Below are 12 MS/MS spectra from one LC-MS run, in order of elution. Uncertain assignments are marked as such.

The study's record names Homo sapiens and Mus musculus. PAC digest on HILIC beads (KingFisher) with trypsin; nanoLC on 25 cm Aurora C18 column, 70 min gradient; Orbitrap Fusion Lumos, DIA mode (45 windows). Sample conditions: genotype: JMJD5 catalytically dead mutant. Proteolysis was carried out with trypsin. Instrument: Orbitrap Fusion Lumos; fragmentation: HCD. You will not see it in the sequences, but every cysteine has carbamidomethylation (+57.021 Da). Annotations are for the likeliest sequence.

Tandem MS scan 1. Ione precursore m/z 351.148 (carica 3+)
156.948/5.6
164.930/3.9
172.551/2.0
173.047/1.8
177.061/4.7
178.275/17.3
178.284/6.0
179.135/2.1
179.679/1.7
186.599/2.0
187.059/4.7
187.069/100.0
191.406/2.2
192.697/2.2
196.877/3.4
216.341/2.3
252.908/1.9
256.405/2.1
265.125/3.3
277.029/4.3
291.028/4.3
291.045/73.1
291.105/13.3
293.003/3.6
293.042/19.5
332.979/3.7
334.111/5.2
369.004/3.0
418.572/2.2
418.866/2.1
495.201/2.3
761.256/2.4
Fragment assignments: no ion series assigned
Sequence: no reliable match

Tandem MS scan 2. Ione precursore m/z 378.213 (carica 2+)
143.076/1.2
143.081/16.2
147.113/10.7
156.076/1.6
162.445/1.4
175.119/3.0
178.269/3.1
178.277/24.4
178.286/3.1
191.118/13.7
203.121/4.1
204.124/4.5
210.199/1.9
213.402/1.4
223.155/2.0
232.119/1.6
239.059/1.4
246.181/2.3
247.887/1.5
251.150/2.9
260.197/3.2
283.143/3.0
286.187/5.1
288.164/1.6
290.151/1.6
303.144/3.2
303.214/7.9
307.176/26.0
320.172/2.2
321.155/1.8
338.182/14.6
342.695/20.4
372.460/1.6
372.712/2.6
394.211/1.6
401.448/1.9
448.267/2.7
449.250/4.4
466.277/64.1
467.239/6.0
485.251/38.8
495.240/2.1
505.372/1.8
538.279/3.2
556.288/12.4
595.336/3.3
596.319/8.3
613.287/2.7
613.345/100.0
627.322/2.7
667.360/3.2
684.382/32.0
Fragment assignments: no ion series assigned
Sequence: unidentified

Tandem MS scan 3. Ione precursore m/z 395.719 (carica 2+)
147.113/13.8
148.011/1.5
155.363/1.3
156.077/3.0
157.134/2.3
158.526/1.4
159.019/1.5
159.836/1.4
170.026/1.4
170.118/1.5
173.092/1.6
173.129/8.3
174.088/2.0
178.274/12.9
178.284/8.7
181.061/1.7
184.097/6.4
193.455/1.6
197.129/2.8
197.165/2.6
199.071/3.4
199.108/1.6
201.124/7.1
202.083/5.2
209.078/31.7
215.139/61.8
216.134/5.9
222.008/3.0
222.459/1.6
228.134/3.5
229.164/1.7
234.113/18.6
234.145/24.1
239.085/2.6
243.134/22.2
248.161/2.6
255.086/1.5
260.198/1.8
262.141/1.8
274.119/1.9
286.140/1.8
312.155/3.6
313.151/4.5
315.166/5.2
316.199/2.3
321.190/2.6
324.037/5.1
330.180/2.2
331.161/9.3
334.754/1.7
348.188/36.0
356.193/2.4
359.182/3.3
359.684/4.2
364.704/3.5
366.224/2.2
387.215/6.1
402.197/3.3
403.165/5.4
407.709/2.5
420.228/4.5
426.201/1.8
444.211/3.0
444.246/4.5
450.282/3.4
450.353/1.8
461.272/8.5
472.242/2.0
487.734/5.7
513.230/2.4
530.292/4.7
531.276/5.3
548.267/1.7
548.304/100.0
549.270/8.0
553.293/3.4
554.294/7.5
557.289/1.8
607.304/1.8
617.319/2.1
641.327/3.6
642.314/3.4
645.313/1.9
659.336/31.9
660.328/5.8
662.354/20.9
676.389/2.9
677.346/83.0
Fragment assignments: y1+ = 147.113 | y2+ = 234.145 | y3+ = 348.188 | y4+ = 461.272 | y5+ = 548.304 | y6+ = 677.346 | b2+ = 243.134 | b5+ = 557.289 | y2-H2O+ = 216.134 | y3-H2O+ = 330.180 | y3-NH3+ = 331.161 | y4-NH3+ = 444.246 | y5-H2O+ = 530.292 | y5-NH3+ = 531.276 | y6-H2O+ = 659.336 | b3-H2O+ = 312.155 | a2+ = 215.139 | internal-SL-CO = 173.129 | internal-NS-CO = 174.088 | internal-SL = 201.124 | internal-NS = 202.083 | internal-LN = 228.134 | internal-SLN = 315.166 | internal-SLNS = 402.197 | internal-ESLN = 444.211
Sequence: IESLNSK (confident)
Matched intensity: 64% | Backbone bonds with an ion: 6 of 6

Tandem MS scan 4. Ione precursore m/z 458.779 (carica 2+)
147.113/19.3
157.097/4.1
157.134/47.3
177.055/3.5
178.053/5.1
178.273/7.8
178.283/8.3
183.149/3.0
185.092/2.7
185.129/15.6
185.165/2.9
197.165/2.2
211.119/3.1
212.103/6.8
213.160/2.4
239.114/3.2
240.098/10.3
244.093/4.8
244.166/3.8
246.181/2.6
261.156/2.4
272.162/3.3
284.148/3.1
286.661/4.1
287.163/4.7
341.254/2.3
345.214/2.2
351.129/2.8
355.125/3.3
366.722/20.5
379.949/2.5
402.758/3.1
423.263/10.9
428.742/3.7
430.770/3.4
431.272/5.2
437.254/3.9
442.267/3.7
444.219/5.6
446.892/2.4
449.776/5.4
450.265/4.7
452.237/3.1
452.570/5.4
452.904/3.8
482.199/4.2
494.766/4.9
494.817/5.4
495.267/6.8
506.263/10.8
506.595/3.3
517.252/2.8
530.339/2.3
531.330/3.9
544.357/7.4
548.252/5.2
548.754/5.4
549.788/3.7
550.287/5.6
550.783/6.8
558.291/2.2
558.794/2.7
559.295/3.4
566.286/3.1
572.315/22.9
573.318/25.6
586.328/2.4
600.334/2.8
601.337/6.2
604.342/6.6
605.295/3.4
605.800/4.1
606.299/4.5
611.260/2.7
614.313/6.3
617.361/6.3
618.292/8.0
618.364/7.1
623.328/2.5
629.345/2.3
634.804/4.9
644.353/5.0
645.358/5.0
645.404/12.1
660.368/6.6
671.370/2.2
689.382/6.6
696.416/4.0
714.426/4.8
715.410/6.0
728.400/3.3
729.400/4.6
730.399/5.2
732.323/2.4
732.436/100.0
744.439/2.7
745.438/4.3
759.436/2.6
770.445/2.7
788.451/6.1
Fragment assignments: no ion series assigned
Sequence: no reliable match

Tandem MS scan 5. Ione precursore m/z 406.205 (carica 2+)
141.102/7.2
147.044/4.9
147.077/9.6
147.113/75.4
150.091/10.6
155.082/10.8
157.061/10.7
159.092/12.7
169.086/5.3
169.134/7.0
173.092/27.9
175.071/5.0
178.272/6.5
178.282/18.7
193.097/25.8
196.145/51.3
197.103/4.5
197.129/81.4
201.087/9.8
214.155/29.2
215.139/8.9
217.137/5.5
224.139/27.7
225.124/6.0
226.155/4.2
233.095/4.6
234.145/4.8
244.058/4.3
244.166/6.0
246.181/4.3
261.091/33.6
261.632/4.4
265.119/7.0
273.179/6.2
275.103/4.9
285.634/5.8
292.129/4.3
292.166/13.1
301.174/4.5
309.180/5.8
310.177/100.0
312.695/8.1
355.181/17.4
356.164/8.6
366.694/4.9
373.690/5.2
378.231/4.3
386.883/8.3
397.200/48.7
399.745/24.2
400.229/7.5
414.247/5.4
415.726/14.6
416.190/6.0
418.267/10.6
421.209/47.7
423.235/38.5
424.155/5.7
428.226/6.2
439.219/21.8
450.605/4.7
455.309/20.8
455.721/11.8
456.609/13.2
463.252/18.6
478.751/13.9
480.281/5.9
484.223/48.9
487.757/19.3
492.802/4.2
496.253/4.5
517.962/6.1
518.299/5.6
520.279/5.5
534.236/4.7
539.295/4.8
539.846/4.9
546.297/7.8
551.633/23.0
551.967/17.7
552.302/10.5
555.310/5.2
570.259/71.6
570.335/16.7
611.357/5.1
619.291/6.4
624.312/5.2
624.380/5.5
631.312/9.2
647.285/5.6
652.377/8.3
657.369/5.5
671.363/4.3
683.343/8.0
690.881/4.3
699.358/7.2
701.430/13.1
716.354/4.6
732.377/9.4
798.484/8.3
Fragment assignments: no ion series assigned
Sequence: unidentified

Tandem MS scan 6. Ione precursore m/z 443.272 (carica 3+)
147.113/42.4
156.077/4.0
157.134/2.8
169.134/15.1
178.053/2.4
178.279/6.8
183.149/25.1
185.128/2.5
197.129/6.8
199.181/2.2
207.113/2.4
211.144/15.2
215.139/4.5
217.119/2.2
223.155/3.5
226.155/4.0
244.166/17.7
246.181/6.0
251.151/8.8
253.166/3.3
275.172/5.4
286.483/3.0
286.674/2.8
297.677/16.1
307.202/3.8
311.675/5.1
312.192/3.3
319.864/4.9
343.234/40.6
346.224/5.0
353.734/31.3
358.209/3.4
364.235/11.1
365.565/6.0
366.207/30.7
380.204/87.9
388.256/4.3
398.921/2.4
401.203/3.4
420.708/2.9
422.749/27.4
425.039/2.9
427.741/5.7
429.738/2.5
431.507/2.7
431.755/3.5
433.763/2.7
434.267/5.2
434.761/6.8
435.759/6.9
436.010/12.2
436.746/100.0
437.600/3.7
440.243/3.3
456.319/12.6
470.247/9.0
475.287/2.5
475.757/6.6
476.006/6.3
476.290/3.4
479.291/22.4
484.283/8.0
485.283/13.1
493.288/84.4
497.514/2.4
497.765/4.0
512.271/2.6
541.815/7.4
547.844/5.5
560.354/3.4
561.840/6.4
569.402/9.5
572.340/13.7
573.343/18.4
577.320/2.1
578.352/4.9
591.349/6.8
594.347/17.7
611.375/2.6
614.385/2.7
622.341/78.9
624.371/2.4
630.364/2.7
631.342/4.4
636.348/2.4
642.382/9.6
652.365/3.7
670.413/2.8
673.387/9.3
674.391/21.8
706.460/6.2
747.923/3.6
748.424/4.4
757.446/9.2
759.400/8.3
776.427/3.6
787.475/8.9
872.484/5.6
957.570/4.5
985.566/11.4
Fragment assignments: no ion series assigned
Sequence: unknown

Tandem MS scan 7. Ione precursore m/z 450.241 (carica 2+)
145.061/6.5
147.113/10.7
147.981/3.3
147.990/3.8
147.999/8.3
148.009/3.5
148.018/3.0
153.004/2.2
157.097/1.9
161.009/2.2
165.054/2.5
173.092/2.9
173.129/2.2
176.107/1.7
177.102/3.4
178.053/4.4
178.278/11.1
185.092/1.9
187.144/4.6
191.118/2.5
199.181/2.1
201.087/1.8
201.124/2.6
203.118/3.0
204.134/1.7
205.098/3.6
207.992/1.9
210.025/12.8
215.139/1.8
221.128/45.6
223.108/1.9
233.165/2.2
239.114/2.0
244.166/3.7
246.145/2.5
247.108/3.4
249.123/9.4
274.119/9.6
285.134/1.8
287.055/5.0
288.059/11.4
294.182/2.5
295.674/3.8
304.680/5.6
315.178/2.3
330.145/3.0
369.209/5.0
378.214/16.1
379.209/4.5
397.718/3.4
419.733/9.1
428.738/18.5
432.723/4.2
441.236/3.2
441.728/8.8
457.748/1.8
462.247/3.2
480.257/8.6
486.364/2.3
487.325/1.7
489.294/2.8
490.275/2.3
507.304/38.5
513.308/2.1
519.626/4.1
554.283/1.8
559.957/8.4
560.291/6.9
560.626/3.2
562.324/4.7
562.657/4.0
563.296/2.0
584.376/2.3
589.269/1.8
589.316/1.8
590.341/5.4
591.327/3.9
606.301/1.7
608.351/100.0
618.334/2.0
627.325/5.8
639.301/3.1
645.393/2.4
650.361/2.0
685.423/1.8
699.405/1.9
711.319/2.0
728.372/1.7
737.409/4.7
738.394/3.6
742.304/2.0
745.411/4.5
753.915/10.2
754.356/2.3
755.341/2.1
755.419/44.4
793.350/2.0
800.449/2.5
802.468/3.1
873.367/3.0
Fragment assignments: no ion series assigned
Sequence: unassigned

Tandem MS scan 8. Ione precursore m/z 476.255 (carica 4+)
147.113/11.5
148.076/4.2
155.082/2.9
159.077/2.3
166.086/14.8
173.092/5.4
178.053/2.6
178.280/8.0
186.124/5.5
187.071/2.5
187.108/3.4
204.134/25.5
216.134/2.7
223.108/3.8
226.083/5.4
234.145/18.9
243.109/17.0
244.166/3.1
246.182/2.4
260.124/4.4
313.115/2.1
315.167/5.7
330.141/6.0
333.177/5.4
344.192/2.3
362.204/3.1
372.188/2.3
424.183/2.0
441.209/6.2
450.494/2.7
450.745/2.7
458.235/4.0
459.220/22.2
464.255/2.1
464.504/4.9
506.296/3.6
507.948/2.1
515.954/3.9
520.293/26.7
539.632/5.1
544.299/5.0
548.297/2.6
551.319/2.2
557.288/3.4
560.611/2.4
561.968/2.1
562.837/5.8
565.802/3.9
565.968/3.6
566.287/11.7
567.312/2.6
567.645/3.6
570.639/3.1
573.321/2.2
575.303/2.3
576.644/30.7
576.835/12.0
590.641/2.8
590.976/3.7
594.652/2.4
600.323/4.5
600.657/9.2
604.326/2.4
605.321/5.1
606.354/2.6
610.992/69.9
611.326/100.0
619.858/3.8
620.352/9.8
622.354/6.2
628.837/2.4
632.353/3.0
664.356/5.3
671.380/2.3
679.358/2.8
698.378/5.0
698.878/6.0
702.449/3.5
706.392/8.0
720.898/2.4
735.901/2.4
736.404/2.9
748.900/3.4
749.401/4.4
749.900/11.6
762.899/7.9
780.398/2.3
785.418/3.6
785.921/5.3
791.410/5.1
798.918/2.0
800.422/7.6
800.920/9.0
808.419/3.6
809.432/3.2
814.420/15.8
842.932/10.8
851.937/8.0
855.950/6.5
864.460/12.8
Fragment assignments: no ion series assigned
Sequence: none found

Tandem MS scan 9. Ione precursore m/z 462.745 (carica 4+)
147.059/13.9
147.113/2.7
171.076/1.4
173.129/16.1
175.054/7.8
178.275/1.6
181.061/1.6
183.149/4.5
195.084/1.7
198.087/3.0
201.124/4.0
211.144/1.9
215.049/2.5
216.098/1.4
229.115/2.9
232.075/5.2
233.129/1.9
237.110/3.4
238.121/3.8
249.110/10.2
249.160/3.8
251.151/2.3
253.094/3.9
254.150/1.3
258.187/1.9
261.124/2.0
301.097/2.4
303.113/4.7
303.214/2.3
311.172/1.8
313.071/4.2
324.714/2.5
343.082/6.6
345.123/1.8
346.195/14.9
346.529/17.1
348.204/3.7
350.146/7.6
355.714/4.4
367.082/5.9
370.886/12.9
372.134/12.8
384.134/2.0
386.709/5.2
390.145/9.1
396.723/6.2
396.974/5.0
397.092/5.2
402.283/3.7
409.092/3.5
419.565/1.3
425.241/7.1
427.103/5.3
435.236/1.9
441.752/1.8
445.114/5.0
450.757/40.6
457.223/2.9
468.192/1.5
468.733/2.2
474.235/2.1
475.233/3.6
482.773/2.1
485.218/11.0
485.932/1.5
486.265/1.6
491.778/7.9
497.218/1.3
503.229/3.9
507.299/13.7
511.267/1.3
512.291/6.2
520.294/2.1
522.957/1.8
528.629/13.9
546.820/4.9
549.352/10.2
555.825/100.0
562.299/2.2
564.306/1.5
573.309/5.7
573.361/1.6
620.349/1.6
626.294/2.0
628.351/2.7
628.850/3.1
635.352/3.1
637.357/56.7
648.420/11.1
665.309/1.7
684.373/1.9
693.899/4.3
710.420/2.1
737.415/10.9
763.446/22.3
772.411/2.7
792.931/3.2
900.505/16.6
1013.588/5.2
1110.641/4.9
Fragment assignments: no ion series assigned
Sequence: unidentified

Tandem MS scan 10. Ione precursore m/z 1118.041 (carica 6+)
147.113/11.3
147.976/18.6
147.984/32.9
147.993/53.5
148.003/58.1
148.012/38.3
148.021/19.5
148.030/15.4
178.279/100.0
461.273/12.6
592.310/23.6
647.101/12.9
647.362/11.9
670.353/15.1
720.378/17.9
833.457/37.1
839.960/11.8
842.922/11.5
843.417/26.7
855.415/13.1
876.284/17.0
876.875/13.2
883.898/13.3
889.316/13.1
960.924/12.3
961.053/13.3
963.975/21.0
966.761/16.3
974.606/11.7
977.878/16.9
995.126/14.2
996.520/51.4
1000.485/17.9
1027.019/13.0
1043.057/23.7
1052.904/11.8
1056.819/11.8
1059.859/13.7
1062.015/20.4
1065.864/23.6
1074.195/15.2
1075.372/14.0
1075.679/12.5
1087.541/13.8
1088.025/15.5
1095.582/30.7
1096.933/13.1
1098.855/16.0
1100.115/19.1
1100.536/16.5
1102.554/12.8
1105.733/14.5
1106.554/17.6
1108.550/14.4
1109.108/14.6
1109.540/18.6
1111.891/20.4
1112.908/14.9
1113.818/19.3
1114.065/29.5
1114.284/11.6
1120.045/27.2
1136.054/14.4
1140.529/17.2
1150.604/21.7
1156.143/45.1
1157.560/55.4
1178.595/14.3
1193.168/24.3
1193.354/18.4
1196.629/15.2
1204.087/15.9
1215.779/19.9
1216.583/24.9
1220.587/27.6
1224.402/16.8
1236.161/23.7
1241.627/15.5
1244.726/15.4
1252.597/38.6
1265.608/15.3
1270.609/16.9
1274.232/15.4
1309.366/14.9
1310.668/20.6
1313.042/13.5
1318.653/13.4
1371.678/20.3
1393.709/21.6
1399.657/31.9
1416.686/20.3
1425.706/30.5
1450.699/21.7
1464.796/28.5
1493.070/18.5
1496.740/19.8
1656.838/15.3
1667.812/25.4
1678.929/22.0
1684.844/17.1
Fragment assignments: no ion series assigned
Sequence: none found

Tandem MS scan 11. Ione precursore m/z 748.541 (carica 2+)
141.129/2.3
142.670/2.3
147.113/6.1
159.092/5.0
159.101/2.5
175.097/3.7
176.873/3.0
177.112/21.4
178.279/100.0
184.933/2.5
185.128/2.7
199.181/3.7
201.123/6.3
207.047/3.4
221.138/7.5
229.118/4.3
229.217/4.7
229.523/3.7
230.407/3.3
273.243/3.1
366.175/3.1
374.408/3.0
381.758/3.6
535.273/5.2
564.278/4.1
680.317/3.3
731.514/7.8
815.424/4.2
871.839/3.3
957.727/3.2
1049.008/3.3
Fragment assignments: no ion series assigned
Sequence: no reliable match

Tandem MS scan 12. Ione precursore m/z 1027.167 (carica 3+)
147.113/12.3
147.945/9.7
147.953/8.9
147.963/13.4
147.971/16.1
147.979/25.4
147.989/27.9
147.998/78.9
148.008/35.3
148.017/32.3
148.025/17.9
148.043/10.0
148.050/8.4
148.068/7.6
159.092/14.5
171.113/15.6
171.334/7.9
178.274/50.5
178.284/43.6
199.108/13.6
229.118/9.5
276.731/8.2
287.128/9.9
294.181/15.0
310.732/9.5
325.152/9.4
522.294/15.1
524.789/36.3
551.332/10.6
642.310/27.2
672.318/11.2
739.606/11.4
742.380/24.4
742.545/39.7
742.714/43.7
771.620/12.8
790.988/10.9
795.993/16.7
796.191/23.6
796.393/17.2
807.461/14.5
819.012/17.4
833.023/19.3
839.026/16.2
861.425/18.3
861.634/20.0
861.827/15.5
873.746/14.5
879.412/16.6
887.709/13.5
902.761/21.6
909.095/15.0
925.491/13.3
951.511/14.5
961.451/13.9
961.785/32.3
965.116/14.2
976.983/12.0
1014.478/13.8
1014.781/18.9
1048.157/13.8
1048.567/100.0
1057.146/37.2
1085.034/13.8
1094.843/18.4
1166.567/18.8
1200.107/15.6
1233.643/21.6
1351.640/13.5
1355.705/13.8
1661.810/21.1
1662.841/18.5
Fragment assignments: no ion series assigned
Sequence: no reliable match